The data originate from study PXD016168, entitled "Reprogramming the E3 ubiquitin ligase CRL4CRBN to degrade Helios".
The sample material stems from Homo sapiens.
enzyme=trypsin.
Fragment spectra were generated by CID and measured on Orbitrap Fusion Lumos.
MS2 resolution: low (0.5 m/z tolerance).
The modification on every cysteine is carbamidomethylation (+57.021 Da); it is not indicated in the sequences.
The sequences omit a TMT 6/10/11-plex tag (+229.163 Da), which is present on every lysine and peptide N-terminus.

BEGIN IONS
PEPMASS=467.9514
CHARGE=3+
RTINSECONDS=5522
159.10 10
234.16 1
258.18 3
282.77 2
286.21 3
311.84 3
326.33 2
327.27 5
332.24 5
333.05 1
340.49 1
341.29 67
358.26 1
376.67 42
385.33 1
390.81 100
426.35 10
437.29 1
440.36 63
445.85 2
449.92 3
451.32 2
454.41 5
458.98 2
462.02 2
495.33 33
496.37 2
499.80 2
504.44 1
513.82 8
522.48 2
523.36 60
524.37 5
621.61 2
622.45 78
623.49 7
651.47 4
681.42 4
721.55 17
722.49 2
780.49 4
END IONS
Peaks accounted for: imm(W) = 159.10, y3++ = 311.84, b3++ = 341.29, b4++ = 390.81, b5++ = 440.36, y5++ = 454.41, b2 = 495.33, b2 M+1 = 496.37, y2 = 523.36, y2 M+1 = 524.37, y3 = 622.45, y3 M+1 = 623.49, b3 = 681.42, y4 = 721.55, y4 M+1 = 722.49, b4 = 780.49
Call: QHWVVFK
Confidence: 99%
Modified residues: only the fixed ones; Monoisotopic mass: 1400.8334 Da; Intensity explained: 81%; Backbone bonds with an ion: 4 of 6; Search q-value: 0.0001; Protein: Fermitin family homolog 3 (FERMT3, Q86UX7); Residues the ladder does not order: Q1-H2, F6-K7